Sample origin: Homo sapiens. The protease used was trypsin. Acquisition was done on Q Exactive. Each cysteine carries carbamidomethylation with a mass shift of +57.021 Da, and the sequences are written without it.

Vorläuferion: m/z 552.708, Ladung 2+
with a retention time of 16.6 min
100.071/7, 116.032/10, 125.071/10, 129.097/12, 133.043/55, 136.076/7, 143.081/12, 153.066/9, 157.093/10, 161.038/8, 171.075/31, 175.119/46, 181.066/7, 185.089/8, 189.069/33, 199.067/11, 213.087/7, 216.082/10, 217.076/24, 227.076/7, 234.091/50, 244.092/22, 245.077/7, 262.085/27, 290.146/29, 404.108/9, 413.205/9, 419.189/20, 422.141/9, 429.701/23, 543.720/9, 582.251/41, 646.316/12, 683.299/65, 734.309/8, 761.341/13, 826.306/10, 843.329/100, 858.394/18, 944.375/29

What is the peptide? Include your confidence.
CTCTYEDR
Estimated confidence: 99%
Other candidates: none

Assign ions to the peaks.
a1 at 133.043, imm. Y at 136.076, y1 at 175.119, a2 at 234.091, internal ED at 245.077, b2 at 262.085, y2 at 290.146, b3-H2O at 404.108, y3 at 419.189, y4 at 582.251, y5 at 683.299, y6-NH3 at 826.306, y6 at 843.329, y7 at 944.375

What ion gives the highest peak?
Assignment for m/z 843.329: y6, i.e. the last 6 residues (CTYEDR), charge 1+.

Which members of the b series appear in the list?
b2.

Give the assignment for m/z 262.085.
Assignment for m/z 262.085: b2, i.e. the first 2 residues (CT), charge 1+.